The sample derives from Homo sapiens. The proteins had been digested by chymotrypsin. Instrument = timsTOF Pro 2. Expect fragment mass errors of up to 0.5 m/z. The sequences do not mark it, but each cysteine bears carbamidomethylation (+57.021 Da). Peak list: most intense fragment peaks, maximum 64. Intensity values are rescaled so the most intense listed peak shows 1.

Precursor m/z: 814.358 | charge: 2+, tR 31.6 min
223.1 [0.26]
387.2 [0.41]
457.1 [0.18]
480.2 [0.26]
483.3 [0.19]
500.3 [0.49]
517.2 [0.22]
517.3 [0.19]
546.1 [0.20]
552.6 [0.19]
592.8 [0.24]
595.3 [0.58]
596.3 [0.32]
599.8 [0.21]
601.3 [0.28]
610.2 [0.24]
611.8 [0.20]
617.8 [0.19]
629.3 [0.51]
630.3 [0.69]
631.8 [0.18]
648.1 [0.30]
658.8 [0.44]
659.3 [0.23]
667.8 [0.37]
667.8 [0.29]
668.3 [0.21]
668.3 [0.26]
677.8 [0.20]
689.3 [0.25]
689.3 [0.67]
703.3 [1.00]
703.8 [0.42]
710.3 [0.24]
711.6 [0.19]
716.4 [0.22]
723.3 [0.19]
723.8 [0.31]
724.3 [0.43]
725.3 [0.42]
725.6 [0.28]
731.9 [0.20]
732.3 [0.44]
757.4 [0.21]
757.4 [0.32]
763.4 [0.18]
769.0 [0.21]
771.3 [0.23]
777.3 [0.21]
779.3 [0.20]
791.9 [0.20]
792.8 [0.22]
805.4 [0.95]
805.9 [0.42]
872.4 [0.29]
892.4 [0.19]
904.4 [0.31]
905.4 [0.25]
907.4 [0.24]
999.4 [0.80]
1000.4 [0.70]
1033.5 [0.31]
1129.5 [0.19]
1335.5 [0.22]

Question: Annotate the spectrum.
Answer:
ion	m/z
y2 +GF	223.1
y5 +EGA	480.2
y6 +D	595.3
y7 +E	724.3
y9 +KF	999.4
b4	387.2
b5 +I	500.3
b6 +E	629.3
b7 +K	757.4
b8 +F	904.4
b9 +E	1033.5
b9^2	517.2
b12^2 +DEG	667.8
b13^2 +A	703.3
b14^2 +G	731.9
a6	601.3
precursor-H2O^2	805.4

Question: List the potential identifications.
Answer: GVDDIEKFEDEGAGF
Chance of being right: 0.99

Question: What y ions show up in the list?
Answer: y2, y5, y6, y7 and y9.

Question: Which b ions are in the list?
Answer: b4, b5, b6, b7, b8, b9, b12, b13 and b14.

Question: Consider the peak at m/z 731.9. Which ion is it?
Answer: That peak, m/z 731.9, is b14^2: the first 14 residues (GVDDIEKFEDEGAG), charge 2+.